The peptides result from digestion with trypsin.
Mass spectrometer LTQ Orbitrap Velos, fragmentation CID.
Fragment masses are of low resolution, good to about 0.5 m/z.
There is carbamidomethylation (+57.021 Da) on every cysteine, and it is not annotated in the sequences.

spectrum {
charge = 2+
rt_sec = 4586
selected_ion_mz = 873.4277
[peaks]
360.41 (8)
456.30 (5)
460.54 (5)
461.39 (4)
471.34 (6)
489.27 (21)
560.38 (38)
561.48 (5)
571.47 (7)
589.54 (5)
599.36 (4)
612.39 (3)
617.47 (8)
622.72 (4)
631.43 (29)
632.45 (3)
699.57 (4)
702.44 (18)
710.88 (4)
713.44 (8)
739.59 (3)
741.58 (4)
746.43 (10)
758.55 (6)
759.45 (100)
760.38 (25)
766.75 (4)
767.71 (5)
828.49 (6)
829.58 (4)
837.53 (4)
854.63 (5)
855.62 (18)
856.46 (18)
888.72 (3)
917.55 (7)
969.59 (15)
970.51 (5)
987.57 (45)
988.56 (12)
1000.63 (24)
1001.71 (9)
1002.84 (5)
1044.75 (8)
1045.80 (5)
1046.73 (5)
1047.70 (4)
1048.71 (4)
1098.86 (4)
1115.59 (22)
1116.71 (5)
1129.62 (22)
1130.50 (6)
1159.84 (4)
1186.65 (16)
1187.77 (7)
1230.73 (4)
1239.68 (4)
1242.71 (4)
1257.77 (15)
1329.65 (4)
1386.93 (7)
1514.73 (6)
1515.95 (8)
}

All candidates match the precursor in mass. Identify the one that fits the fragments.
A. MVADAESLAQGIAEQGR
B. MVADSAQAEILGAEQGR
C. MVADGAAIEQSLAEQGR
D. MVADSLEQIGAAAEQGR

Selected: D, MVADSLEQIGAAAEQGR. b and y ions matched: 13 for A, 13 for B, 13 for C and 21 for D.

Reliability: 99%
Annotation: 360.41: y3, 471.34: y4-18, 489.27: y4, 560.38: y5, 561.48: y5 iso1, 589.54: a6, 599.36: b6-18, 617.47: b6, 631.43: y6, 632.45: y6 iso1, 702.44: y7, 746.43: b7, 758.55: y15(2+), 759.45: y8, 760.38: y8 iso1, 854.63: y9-18, 855.62: y9-17, 969.59: b9-18, 987.57: b9, 988.56: b9 iso1, 1000.63: y10, 1001.71: y10 iso1, 1044.75: b10, 1045.80: b10 iso1, 1115.59: b11, 1116.71: b11 iso1, 1129.62: y11, 1130.50: y11 iso1, 1186.65: b12, 1187.77: b12 iso1, 1239.68: b13-18, 1242.71: y12, 1257.77: b13, 1514.73: b15, 1515.95: y15